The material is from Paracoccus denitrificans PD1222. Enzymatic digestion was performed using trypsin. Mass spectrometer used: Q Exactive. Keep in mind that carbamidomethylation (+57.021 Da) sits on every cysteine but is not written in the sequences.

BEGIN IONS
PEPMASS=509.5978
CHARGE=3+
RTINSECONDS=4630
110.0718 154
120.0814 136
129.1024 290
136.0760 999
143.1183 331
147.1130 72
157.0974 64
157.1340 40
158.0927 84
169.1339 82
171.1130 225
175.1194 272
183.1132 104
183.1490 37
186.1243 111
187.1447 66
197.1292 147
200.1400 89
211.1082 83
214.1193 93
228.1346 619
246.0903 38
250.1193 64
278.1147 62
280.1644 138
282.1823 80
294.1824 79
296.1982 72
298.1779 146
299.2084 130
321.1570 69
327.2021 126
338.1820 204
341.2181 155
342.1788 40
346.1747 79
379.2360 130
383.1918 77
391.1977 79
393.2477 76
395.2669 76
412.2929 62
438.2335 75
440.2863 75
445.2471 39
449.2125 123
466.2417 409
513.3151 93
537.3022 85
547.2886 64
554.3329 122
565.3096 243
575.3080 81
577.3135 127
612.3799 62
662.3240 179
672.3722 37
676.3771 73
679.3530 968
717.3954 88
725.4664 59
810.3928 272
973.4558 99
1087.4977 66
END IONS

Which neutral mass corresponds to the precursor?
Mass (neutral) 1525.772 Da, computed as (m/z − 1.00728) × 3.

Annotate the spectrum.
175.12  y1
338.18  y2
466.24  y3
565.31  y4
679.35  y5
810.39  y6
973.46  y7
1087.50  y8
171.11  b2
228.13  b3
327.20  b4
440.29  b5
554.33  b6
717.40  b7
158.09  y1-NH3
321.16  y2-NH3
449.21  y3-NH3
662.32  y5-NH3
537.30  b6-NH3
143.12  a2
200.14  a3
299.21  a4
412.29  a5
129.10  internal GV-CO
157.10  internal GV
186.12  internal NV-CO
214.12  internal NV
246.09  internal MN
250.12  internal NY-CO
278.11  internal NY
341.22  internal AGVL
342.18  internal NVQ
391.20  internal LNY
136.08  imm(Y)

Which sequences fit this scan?
1. VAGVLNYMNVQYR, 0.99

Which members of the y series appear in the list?
y1, y2, y3, y4, y5, y6, y7 and y8.

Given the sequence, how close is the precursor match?
The m/z should be 509.5977 in theory, so the error is +0.3 ppm.

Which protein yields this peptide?
Glutaredoxin (Pden_1392, A1B1U9), residues 36 to 48.

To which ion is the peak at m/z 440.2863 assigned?
m/z 440.2863 = b5; the first 5 residues (VAGVL), charge 1+.